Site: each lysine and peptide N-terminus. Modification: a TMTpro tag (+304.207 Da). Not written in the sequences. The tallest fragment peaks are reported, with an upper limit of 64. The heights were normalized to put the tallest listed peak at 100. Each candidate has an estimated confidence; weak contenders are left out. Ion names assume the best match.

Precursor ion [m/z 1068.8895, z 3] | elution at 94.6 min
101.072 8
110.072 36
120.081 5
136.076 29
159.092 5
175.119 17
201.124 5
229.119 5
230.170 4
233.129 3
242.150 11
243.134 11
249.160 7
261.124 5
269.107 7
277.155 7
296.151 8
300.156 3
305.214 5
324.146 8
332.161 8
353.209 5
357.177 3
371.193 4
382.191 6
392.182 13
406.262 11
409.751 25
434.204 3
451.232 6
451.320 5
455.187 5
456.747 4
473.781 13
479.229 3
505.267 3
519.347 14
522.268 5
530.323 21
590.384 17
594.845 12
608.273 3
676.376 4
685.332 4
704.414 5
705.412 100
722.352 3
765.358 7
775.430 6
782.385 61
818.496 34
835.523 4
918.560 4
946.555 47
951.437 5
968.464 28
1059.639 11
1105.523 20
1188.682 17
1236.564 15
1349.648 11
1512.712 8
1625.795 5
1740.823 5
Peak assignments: 175.12 -> y1 | 451.23 -> y3 | 522.27 -> y4 | 685.33 -> y5 | 782.39 -> y6 | 968.46 -> y7 | 1105.52 -> y8 | 1236.56 -> y9 | 1349.65 -> y10 | 1512.71 -> y11 | 1625.80 -> y12 | 1740.82 -> y13 | 406.26 -> b1 | 519.35 -> b2 | 590.38 -> b3 | 705.41 -> b4 | 818.50 -> b5 | 946.56 -> b6 | 1059.64 -> b7 | 1188.68 -> b8 | 434.20 -> y3-NH3 | 765.36 -> y6-NH3 | 951.44 -> y7-NH3 | 918.56 -> a6 | 201.12 -> int. DL-CO | 229.12 -> int. DL | 233.13 -> int. PY-CO | 242.15 -> int. LQ | 243.13 -> int. LE | 249.16 -> int. YL-CO | 261.12 -> int. PY | 269.11 -> int. MH | 277.16 -> int. YL | 296.15 -> int. HW-CO | 300.16 -> int. LAD | 324.15 -> int. HW | 332.16 -> int. PYA | 357.18 -> int. DLQ | 371.19 -> int. QLE | 382.19 -> int. LMH | 392.18 -> int. YLD | 455.19 -> int. MHW | 479.23 -> int. PYAF | 505.27 -> int. YLDL | 608.27 -> int. PYAFE | 101.07 -> imm(Q) | 110.07 -> imm(H) | 120.08 -> imm(F) | 136.08 -> imm(Y) | 159.09 -> imm(W) | 305.21 -> whole tag
Best hit: TLADLQLEYLDLYLMHWPYAFER
Chance of being right: 0.99
Other candidates: nothing close
Chemical formula: C146[13C]7H223N31[15N]2O40S; Theoretical neutral mass: 3203.6326 Da; Mass error: +4.4 ppm; Share of listed intensity explained: 86%; Bond coverage: 20 of 22; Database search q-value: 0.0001; From protein: Aldo-keto reductase family 1 member A1 (Akr1a1, Q9JII6); Position in protein: 98-120; Observed mass: 3203.647 Da; Order not fixed by the main ion series: Y9-L10, F21-E22

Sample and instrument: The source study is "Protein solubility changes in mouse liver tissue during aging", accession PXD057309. This one is from Mus musculus. The sample: run type: fraction series; material: liver; fraction: 15. enzyme=trypsin. Instrument: Orbitrap Exploris 480 (fragmentation by HCD).